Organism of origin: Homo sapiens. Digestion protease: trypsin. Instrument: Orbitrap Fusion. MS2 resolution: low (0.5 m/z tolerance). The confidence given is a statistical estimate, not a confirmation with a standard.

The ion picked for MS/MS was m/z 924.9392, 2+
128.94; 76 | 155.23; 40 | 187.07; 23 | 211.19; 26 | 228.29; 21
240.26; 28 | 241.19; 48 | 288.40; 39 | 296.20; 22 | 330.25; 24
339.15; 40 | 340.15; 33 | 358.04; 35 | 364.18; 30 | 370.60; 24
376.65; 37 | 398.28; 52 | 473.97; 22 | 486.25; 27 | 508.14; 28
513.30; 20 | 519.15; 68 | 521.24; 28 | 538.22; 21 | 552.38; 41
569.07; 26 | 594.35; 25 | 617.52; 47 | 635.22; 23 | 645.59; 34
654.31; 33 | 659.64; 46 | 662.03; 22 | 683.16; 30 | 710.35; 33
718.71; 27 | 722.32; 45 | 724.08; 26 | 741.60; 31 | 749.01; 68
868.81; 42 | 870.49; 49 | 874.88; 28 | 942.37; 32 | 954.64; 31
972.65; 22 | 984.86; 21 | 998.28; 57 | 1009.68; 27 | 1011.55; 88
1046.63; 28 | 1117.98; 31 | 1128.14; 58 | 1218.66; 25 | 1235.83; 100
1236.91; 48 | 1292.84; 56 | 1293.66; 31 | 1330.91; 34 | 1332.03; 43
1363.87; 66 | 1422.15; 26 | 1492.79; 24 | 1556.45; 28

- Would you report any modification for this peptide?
  Modifications to report: none.

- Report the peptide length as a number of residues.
  Residues: 17.

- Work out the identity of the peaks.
  y2 = 288.40, y11 = 1235.83, y12 = 1292.84, y13 = 1363.87, y14 = 1492.79, b10 = 1011.55, y11-NH3 = 1218.66, b2-H2O = 240.26, y11 13C = 1236.91, y12 13C = 1293.66

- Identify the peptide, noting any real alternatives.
  KEVEAGPGDQQGDSYLR (confidence 0.99)